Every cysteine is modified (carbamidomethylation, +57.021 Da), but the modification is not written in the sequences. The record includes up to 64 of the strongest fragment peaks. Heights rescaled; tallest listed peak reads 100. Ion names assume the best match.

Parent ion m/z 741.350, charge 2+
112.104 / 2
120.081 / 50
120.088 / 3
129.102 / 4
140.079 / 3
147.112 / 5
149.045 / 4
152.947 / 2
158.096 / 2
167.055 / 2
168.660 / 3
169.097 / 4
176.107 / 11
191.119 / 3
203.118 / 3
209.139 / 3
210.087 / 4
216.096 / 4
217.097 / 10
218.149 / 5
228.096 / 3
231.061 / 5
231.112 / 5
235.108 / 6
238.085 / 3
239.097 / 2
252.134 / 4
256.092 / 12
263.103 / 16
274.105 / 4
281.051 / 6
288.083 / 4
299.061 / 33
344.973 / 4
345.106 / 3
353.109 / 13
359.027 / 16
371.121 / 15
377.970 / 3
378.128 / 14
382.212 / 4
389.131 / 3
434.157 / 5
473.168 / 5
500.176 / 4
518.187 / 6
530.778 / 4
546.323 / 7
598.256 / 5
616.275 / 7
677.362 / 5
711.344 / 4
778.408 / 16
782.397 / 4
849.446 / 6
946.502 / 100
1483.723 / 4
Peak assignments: 946.502 is y9, 120.081 is imm F, 778.408 is y7, 263.103 is b2, 378.128 is b3, 256.092 is internal-DGT-H2O, 616.275 is internal-PATMSQ, 546.323 is y5, 849.446 is y8, 235.108 is a2, 518.187 is b5-H2O, 677.362 is y6, 231.061 is internal-DD, 147.112 is y1, 218.149 is y2, 288.083 is internal-DDG, 274.105 is internal-DGT, 216.096 is internal-SQ, 169.097 is internal-PA, 129.102 is y1-H2O, 389.131 is internal-DDGT
Likeliest peptide: FDDGTPATMSQIAK
Confidence: 0.99
Chemical formula: C63H100N16O23S
Theoretical neutral mass: 1480.6868 Da
Cleavages seen: 9 of 13
Protein match: Cytochrome c1, heme protein, mitochondrial (CYC1, P08574)
Order not fixed by the main ion series: F1-D2, G4-T5, S10-I12

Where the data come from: Species of origin: Homo sapiens. Fragmentation type: HCD.